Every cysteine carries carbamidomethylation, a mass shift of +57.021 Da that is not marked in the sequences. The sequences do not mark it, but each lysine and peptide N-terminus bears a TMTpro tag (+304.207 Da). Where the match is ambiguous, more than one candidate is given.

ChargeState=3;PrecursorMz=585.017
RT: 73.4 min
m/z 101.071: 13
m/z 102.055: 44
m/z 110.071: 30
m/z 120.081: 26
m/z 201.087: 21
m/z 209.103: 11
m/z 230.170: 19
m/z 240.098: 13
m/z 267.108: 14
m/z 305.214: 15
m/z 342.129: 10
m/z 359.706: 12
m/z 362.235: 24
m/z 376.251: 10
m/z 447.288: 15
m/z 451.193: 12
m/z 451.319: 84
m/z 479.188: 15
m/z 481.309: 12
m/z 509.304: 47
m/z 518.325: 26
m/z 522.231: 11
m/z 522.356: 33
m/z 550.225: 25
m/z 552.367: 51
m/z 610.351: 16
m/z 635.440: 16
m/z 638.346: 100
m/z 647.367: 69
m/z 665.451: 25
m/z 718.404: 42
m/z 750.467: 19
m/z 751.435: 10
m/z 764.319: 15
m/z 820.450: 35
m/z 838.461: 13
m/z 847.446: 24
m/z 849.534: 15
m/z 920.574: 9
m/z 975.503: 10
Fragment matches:
- 451.319: y1
- 552.367: y2
- 665.451: y3
- 376.251: b1
- 447.288: b2
- 518.325: b3
- 647.367: b4
- 718.404: b5
- 847.446: b6
- 975.503: b7
- 101.071: Imm-Q
- 102.055: Imm-E
- 305.214: cleaved tag
Match: AAAEAEQLLTK [99%]
Elemental formula: C65[13C]14H135N15[15N]4O24; Theoretical neutral mass: 1752.0278 Da; Intensity explained: 42%; Cleavages seen: 10 of 10; Measured neutral mass: 1752.029 Da

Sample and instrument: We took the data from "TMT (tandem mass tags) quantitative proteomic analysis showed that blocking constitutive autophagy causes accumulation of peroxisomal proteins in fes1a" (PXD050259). Sample from Arabidopsis thaliana. The sample: material: seedlings; medium: MS solid medium. Digest: trypsin. Instrument and fragmentation method: Q Exactive HF, HCD.